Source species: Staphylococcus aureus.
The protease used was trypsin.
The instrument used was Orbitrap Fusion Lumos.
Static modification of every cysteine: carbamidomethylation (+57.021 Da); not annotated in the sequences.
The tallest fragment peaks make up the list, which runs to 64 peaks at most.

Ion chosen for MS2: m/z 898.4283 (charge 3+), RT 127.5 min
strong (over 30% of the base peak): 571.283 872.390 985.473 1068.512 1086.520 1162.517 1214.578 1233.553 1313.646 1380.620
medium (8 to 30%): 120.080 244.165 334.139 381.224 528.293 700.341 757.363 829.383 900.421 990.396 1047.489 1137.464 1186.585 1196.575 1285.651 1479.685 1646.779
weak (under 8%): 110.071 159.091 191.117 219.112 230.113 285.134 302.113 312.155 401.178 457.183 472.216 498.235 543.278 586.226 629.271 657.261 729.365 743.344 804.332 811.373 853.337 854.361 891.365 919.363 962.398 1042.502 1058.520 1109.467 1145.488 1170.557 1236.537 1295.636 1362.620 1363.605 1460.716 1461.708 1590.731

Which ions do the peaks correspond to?
244.165 -> y2+ +PK, 381.224 -> y3+ +H, 191.117 -> y3++, 528.293 -> y4+ +F, 700.341 -> y6+ +GD, 829.383 -> y7+ +E, 900.421 -> y8+ +A, 1047.489 -> y9+ +F, 1162.517 -> y10+ +D, 1233.553 -> y11+ +A, 1380.620 -> y12+ +F, 1479.685 -> y13+ +V, 401.178 -> b3+ +RED, 472.216 -> b4+ +A, 571.283 -> b5+ +V, 757.363 -> b6+ +W, 872.390 -> b7+ +D, 985.473 -> b8+ +L, 1086.520 -> b9+ +T, 1214.578 -> b10+ +Q, 1313.646 -> b11+ +V, 1460.716 -> b12+ +F, 1646.779 -> b14+ +AD, 811.373 -> y7-H2O+, 1145.488 -> y10-NH3+, 1362.620 -> y12-H2O+, 1363.605 -> y12-NH3+, 1590.731 -> y14-NH3+, 1068.512 -> b9-H2O+, 1196.575 -> b10-H2O+, 1295.636 -> b11-H2O+, 729.365 -> a6+, 1058.520 -> a9+, 1186.585 -> a10+, 1285.651 -> a11+, 219.112 -> FA internal, 230.113 -> TQ internal, 285.134 -> FH internal, 302.113 -> WD internal, 334.139 -> FAD internal, 457.183 -> GDFH internal, 110.071 -> immonium H, 120.080 -> immonium F, 159.091 -> immonium W, 1461.708 -> b12+ 13C

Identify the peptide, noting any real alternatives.
REDAVWDLTQVFADFAEGDFHPK - very strong

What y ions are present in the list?
y2, y3, y4, y6, y7, y8, y9, y10, y11, y12 and y13.

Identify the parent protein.
Uncharacterized protein SAV0968 (SAV0968, Q99VC2), residues 20 to 42.